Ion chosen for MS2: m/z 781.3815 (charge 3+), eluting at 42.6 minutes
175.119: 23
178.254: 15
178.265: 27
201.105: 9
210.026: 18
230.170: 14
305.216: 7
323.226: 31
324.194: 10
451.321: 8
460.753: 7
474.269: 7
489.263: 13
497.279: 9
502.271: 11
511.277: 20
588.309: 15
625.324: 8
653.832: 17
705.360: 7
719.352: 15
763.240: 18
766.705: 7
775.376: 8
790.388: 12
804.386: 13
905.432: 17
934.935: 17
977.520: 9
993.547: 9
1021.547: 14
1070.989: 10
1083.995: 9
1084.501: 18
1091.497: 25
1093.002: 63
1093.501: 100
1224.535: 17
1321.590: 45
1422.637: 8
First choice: [+304.2071]-ARDC[+57.0215]LTPMGMTSENVAER - 99%
PTMs: a TMTpro tag on the N-terminus and carbamidomethylation on C4
Molecular formula: C88[13C]7H161N27[15N]2O33S3
Intensity explained: 59%
From protein: 3-ketoacyl-CoA thiolase A, peroxisomal (Acaa1a, Q921H8)
Protein positions: 174-191
Order not shown by the fragments: A1-D3, C4-L5, S12-E13, V15-E17
Fragment annotation:
175.12  y1
305.22  intact tag
324.19  b3²⁺
460.75  b5²⁺
474.27  y4
502.27  b6-H2O²⁺
511.28  b6²⁺
588.31  y5
625.32  b8²⁺
653.83  b9²⁺
719.35  b10²⁺
775.38  precursor-H2O³⁺
790.39  b4-NH3
804.39  y7
905.43  y8
934.94  b14²⁺
993.55  a6
1021.55  b6
1084.50  b17²⁺
1093.50  y10
1224.54  y11
1321.59  y12
1422.64  y13

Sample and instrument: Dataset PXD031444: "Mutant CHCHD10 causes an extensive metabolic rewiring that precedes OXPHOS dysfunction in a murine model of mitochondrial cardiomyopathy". Organism(s): Mus musculus. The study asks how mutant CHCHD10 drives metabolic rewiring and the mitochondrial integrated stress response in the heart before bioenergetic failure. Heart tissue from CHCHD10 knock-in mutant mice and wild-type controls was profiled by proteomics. Sample conditions: material: heart. Digestion protease: trypsin. Data were collected with HCD fragmentation on Orbitrap Fusion Lumos.